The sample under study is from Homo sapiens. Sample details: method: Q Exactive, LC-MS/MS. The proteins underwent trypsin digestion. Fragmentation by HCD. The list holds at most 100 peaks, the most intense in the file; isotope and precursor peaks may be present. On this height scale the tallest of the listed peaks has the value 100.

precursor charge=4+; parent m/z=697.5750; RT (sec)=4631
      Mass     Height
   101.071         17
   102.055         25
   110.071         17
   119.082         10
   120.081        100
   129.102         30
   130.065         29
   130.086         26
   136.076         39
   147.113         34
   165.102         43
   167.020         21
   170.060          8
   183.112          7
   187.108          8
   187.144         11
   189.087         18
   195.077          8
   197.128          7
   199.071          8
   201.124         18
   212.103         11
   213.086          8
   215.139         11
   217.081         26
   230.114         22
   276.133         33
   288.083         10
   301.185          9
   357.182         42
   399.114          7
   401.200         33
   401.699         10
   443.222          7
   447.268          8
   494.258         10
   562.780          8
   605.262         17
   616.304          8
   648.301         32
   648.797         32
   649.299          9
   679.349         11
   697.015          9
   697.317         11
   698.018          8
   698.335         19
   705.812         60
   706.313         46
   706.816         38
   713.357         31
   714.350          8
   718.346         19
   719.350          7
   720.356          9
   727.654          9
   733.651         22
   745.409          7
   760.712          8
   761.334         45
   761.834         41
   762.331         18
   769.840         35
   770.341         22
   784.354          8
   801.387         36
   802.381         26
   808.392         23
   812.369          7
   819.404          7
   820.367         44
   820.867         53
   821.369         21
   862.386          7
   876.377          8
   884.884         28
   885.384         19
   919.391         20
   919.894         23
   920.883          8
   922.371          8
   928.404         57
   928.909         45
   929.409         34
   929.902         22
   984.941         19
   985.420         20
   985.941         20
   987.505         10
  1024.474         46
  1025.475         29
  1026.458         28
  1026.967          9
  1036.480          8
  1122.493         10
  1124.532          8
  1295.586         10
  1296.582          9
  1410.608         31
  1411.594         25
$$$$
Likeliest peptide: FQGASNLTLSETQN[Deamidated]GDVSEETMGSRK
Chance of being right: 99%
Modifications: deamidation on N14
Elemental formula: C113H183N33O47S
Calculated monoisotopic mass: 2786.2665 Da
Precursor error: +1.6 ppm
Intensity explained: 69%
Bonds covered: 15 of 25
Residues the ladder does not order: F1-Q2, G3-N6, G15-V17, S18-E19, T21-M22, G23-R25
Labelled peaks:
imm. Q: 101.071
imm. E: 102.055
imm. F: 120.081
y1-H2O+: 129.102
y1-NH3+: 130.086
y1+: 147.113
internal LS-H2O: 183.112
internal VS: 187.108
internal LT-CO: 187.144
internal SE-CO: 189.087
internal LT-H2O: 197.128
internal SE-H2O: 199.071
internal LS: 201.124
internal TQ-H2O: 212.103
internal LT: 215.139
internal SE: 217.081
internal TQ: 230.114
b2+: 276.133
internal N[Deamidated]GD: 288.083
y4+: 447.268
b6+: 605.262
y12++: 648.301
y12++ 13C: 648.797
y12++ 13C2: 649.299
y6+: 679.349
y13++: 705.812
y13++ 13C: 706.313
y13++ 13C2: 706.816
b7+: 718.346
b7+ 13C: 719.350
y14-NH3++: 761.334
y14-NH3++ 13C: 761.834
y14-NH3++ 13C2: 762.331
y14++: 769.840
y14++ 13C: 770.341
b8-H2O+: 801.387
y7+: 808.392
b8+: 819.404
y15++: 820.367
y15++ 13C: 820.867
y15++ 13C2: 821.369
y16-NH3++: 876.377
y16++: 884.884
y16++ 13C: 885.384
y17-H2O++: 919.391
y17-H2O++ 13C: 919.894
y17++: 928.404
y17++ 13C: 928.909
y17++ 13C2: 929.409
y18++: 984.941
y9+: 1024.474
y9+ 13C: 1025.475
y19-H2O++: 1026.458
y19-H2O++ 13C: 1026.967
y12+: 1295.586
y12+ 13C: 1296.582
y13+: 1410.608